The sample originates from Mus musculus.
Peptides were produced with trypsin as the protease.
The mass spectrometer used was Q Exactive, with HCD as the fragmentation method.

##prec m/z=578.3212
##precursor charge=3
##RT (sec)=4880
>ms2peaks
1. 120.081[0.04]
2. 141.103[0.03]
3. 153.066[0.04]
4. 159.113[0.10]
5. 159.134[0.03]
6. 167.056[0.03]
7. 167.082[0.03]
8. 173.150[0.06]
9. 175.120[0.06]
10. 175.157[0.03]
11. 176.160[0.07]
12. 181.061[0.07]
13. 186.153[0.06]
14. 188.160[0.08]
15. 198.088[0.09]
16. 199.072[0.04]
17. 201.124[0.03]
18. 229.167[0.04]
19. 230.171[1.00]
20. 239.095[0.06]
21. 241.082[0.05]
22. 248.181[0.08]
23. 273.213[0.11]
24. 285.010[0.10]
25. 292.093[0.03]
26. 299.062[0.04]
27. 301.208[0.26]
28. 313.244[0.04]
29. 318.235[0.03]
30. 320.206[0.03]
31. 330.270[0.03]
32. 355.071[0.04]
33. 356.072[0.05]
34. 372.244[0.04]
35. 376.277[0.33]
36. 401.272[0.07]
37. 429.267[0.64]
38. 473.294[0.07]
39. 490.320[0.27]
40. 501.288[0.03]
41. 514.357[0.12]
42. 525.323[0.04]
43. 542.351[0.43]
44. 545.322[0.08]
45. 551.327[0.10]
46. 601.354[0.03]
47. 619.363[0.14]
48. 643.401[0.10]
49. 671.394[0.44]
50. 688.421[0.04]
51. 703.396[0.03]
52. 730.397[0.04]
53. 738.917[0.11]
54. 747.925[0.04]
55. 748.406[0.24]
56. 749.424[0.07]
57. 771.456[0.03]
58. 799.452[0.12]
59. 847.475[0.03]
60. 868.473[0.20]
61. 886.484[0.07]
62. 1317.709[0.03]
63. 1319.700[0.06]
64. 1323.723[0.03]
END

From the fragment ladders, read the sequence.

At charge 3+, a precursor m/z of 578.3212 gives a neutral mass of 1731.942 Da.

Reading from the C-terminal end, the y series starts at water plus a proton (19.018):
y1 376.277: +357.259 = K(+229.16)
y2 490.320: +114.043 = N
y3 619.363: +129.043 = E
y4 748.406: +129.043 = E
y5 847.475: +99.069 = V
The gap from the last y ion to the whole peptide (MH+) is 885.47, which corresponds to a gap (residues unknown)

Here is the b series, read from the N-terminus and starting from a proton (1.007):
b1 301.208: +300.201 = A with the terminal +229.16
b2 429.267: +128.059 = Q
b3 542.351: +113.084 = L/I
b4 671.394: +129.043 = E
b5 799.452: +128.058 = Q
b6 886.484: +87.032 = S

Record: peptide (tmt)-AQLEQSVEENK(tmt), matched; mass 1731.941 Da, calculated. The ladders do not distinguish L from I.

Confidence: firm, 99%
Fragment matches: 230.171 is whole tag | 273.213 is a1+ | 301.208 is b1+ | 376.277 is y1+ | 401.272 is a2+ | 429.267 is b2+ | 473.294 is y2-NH3+ | 490.320 is y2+ | 514.357 is a3+ | 525.323 is b3-NH3+ | 542.351 is b3+ | 601.354 is y3-H2O+ | 619.363 is y3+ | 643.401 is a4+ | 671.394 is b4+ | 730.397 is y4-H2O+ | 748.406 is y4+ | 771.456 is a5+ | 799.452 is b5+ | 847.475 is y5+ | 868.473 is b6-H2O+ | 886.484 is b6+